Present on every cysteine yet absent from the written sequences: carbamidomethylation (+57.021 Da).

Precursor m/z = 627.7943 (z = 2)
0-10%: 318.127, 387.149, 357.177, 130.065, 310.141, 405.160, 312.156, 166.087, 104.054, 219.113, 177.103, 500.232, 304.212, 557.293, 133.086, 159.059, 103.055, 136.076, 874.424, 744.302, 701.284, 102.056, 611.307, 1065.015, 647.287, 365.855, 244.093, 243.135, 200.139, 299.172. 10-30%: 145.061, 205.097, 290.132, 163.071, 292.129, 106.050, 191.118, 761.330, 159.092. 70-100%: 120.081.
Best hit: MWSIENIAFGS [99%]
Chemical formula: C57H83N13O17S
Error: -0.8 ppm
Matched intensity: 87%
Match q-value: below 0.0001
Protein match: Nicotinamide phosphoribosyltransferase (NAMPT, P43490)
Location: 372-382
Species: Homo sapiens
Specificity: one end was not made by the enzyme
Fragment ions:
y1 +S 106.050
y2 +G 163.071
y3 +F 310.141
b2 +MW 318.127
b3 +S 405.160
b5 +IE 647.287
b6 +N 761.330
y2-H2O 145.061
y3-H2O 292.129
b3-H2O 387.149
b4-H2O 500.232
b6-NH3 744.302
a2 290.132
internal FG-CO 177.103
internal AF-CO 191.118
internal FG 205.097
internal AF 219.113
internal IE 243.135
internal EN 244.093
internal NIA 299.172
internal IEN 357.177
imm(E) 102.056
imm(M) 104.054
imm(F) 120.081
imm(W) 159.092

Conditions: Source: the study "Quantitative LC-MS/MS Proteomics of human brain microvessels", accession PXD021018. Sampled organism(s): Homo sapiens. Label-free quantitative proteomics of microvessels isolated from human brain samples to measure drug-metabolizing enzymes, transporters and other proteins for use in physiologically based pharmacokinetic models. The samples are individual donor brains. Sample conditions: material: brain microvessels; extract: tryptic peptides (FASP). Digestion: trypsin. Measured on Q Exactive HF (HCD).